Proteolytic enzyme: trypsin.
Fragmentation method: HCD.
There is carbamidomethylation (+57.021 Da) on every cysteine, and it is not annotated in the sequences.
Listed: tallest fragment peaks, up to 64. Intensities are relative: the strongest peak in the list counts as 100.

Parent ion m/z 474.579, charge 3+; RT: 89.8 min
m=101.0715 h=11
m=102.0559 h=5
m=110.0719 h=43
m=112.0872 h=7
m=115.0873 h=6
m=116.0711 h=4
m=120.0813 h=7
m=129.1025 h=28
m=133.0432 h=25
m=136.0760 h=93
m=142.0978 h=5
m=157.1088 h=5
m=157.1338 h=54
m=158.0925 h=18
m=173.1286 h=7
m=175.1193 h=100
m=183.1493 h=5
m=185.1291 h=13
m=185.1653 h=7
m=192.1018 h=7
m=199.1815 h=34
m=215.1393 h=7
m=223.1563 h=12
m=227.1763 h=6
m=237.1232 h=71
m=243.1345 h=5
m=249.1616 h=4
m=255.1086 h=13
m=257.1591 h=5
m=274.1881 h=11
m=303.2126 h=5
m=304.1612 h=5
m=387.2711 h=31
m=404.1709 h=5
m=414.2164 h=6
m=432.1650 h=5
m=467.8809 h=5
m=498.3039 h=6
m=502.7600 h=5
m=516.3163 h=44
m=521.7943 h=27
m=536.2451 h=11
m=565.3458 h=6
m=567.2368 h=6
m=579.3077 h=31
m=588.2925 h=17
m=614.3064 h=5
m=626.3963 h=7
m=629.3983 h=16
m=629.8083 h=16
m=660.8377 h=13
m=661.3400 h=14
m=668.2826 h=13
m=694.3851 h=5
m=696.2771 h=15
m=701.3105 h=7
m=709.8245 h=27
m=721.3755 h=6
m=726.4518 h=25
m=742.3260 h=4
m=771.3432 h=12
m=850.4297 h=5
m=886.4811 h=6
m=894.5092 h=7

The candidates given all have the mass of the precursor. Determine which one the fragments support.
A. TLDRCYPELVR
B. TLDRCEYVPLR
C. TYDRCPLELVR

Best fit: C

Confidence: secure, 99%
Assignments: [(175.1193, "y(1) +R"), (274.1881, "y(2) +V"), (387.2711, "y(3) +L"), (516.3163, "y(4) +E"), (629.3983, "y(5) +L"), (726.4518, "y(6) +P"), (886.4811, "y(7) +C"), (521.7943, "y(8) 2+ +R"), (579.3077, "y(9) 2+ +D"), (660.8377, "y(10) 2+ +Y"), (536.2451, "b(4)"), (696.2771, "b(5) +C"), (157.1088, "y(1)-H2O"), (158.0925, "y(1)-NH3"), (257.1591, "y(2)-NH3"), (498.3039, "y(4)-H2O"), (237.1232, "a(2)"), (668.2826, "a(5)"), (215.1393, "int LE-CO"), (243.1345, "int LE"), (432.1650, "int DRC"), (102.0559, "E immonium"), (112.0872, "R-NH3 immonium"), (133.0432, "C(cam) immonium"), (136.0760, "Y immonium"), (661.3400, "y(10) 2+ 13C")]